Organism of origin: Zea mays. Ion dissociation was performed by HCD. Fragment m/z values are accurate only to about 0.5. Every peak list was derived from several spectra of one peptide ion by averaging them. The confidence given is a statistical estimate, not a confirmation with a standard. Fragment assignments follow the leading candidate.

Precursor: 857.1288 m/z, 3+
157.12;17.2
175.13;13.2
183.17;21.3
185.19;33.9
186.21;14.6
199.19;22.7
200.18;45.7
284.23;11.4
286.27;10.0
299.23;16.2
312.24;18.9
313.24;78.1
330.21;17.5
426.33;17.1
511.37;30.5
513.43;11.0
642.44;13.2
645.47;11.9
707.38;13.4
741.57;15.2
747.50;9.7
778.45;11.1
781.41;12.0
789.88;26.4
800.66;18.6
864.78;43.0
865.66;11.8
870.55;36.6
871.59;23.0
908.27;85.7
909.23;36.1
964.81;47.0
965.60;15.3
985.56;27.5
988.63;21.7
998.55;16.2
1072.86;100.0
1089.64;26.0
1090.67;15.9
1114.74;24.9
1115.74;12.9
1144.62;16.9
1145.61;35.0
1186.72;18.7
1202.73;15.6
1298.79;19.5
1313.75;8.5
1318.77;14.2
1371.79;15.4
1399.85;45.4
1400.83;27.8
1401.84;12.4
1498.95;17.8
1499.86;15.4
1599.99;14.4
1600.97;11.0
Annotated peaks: 870.55 is y7; 985.56 is y8 +D; 1114.74 is y9 +E; 1298.79 is y11 +LA; 1399.85 is y12 +T; 1498.95 is y13 +V; 1599.99 is y14 +T; 800.66 is y14^2; 864.78 is y16^2 +GA; 908.27 is y17^2 +S; 964.81 is y18^2 +I; 1072.86 is y20^2 +SE; 185.19 is b2 +LA; 313.24 is b3 +Q; 426.33 is b4 +I; 513.43 is b5 +S; 642.44 is b6 +E; 157.12 is a2 or b3^2; 1115.74 is y9 iso1; 1400.83 is y12 iso1; 1499.86 is y13 iso1; 1600.97 is y14 iso1
Interpretation: LAQISEISGATVTLAEDRPDILEK, probability 0.99
Theoretical neutral mass: 2568.3647 Da
Matched intensity: 53%
Bonds covered: 14 of 23
Order not shown by the fragments: L1-A2, G9-A10, L14-A15, R18-K24